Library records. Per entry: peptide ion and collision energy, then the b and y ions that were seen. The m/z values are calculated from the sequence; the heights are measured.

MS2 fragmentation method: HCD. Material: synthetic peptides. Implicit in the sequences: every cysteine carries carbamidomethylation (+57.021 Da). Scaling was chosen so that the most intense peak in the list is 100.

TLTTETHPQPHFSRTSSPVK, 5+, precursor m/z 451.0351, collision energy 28
147.113 48 y1+
215.139 41 b2+
414.891 9 y11+++
489.928 40 y13+++
504.777 16 y9++
517.298 3 y5+
535.615 22 y14+++
545.274 3 b14+++
546.277 3 b5+
569.297 24 y15+++
573.307 12 y10++
612.311 55 y16+++
621.833 96 y11++
645.994 77 y17+++
679.676 15 y18+++
717.371 3 y19+++
734.389 100 y13++
802.918 9 y14++
853.442 4 y15++
1008.547 3 y9+
1242.659 7 y11+

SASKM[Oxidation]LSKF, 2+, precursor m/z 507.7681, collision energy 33
159.076 90 b2+
166.086 100 y1+
246.108 9 b3+
261.123 13 b5++
294.181 37 y2+
374.203 11 b4+
381.213 24 y3+
428.733 59 y7++
464.252 22 y8++
494.297 19 y4+
521.239 20 b5+
634.323 25 b6+
641.333 37 y5+
721.355 38 b7+
769.428 14 y6+
856.460 48 y7+

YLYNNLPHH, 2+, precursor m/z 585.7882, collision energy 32
156.077 32 y1+
277.155 36 b2+
293.136 12 y2+
366.183 2 y6++
390.188 100 y3+
440.218 2 b3+
447.714 3 y7++
503.272 10 y4+
504.257 4 y8++
617.315 17 y5+
668.304 2 b5+
731.358 37 y6+
781.388 2 b6+
894.422 89 y7+
1007.506 7 y8+

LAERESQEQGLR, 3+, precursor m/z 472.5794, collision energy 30
175.119 6 y1+
185.128 9 b2+
288.203 1 y2+
345.224 15 y3+
472.228 2 b8++
473.283 19 y4+
551.784 7 y9++
602.326 16 y5+
616.305 57 y10++
651.823 100 y11++
686.347 5 b6+
730.384 2 y6+
814.405 6 b7+
817.416 1 y7+
943.448 3 b8+
946.459 1 y8+

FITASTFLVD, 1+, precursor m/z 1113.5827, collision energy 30
261.160 91 b2+
362.207 100 b3+
433.245 61 b4+
520.277 45 b5+
621.324 42 b6+
768.393 45 b7+

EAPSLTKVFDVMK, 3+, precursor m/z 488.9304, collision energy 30
147.113 41 y1+
201.087 13 b2+
278.153 26 y2+
320.162 4 y5++
377.222 33 y3+
433.744 11 y7++
484.268 28 y8++
492.249 28 y4+
540.810 30 y9++
584.326 100 y10++
632.852 100 y11++
639.317 63 y5+
668.371 2 y12++
738.385 39 y6+
866.480 17 y7+
967.528 20 y8+
1080.612 6 y9+
1167.644 7 y10+

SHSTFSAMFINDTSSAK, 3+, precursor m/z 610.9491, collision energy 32
147.113 5 y1+
218.150 6 y2+
225.098 15 b2+
305.182 11 y3+
312.130 5 b3+
359.661 3 b7++
392.214 12 y4+
413.178 4 b4+
418.211 3 y8++
425.182 2 b8++
491.746 2 y9++
493.262 23 y5+
560.246 8 b5+
608.289 23 y6+
647.278 8 b6+
718.315 53 b7+
720.317 3 b13++
722.332 100 y7+
835.416 48 y8+
849.356 44 b8+
982.484 30 y9+
996.424 19 b9+
1113.525 3 y10+

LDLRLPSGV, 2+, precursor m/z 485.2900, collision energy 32
118.086 27 y1+
175.108 26 y2+
229.118 20 b2+
262.140 4 y3+
306.197 3 b5++
359.193 27 y4+
472.277 9 y5+
498.303 35 b4+
611.388 36 b5+
628.378 22 y6+
741.462 93 y7+
795.472 27 b7+
852.494 43 b8+
856.489 100 y8+

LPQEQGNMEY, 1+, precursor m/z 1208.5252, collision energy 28
211.144 9 b2+
311.124 2 y2+
339.203 12 b3+
442.164 2 y3+
468.245 34 b4+
556.207 2 y4+
596.304 82 b5+
613.229 3 y5+
653.325 29 b6+
741.287 35 y6+
767.368 60 b7+
898.409 67 b8+
998.388 14 y8+
1027.451 100 b9+
1095.441 82 y9+